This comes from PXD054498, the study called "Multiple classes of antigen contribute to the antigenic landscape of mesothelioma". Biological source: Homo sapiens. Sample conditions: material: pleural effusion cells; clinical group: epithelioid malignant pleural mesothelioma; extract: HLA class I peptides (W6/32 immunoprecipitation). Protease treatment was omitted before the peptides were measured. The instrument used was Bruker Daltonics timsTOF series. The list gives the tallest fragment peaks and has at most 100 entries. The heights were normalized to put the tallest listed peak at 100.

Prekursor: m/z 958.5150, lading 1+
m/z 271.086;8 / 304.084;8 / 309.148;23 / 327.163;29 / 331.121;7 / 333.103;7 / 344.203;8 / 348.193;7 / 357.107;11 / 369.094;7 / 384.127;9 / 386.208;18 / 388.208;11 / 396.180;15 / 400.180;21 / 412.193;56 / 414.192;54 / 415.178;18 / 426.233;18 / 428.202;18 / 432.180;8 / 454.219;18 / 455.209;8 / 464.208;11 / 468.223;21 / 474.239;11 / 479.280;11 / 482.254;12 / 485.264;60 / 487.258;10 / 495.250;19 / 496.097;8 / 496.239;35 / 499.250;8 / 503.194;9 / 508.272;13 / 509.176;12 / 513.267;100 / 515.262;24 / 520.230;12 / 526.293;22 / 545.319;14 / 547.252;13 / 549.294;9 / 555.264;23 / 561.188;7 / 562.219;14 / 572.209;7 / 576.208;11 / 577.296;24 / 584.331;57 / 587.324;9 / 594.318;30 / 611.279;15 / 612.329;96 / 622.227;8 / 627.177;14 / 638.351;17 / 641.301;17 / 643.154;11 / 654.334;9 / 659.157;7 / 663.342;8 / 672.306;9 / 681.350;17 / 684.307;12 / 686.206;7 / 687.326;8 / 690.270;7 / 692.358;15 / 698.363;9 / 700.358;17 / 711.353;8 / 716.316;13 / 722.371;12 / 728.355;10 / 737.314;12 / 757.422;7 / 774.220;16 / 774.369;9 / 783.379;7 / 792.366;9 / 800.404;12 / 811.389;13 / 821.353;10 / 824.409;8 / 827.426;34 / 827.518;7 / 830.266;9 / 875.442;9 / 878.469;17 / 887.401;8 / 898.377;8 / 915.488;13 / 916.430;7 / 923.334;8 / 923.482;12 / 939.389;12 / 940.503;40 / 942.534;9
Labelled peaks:
  309.148 PTQ-H2O internal
  327.163 PTQ internal
  396.180 b4-H2O+
  414.192 b4+
  426.233 PTQV internal
  485.264 a5+
  495.250 b5-H2O+
  496.239 b5-NH3+
  513.267 b5+
  545.319 y5+
  584.331 a6+
  594.318 b6-H2O+
  612.329 b6+
  681.350 b7-H2O+
  757.422 y7-NH3+
  827.426 b8+
  940.503 prec-H2O+
Suggested sequence: SPTQVVSQL 0.99
Calculated monoisotopic mass: 957.5131 Da | Mass error: -5.6 ppm | Intensity explained: 39% | Backbone bonds with an ion: 4 of 8 | Protein match: Myocardin-related transcription factor A (MRTFA, Q969V6) | Location: 156-164 | Organism: Homo sapiens | Order not shown by the fragments: S1-Q4, S7-Q8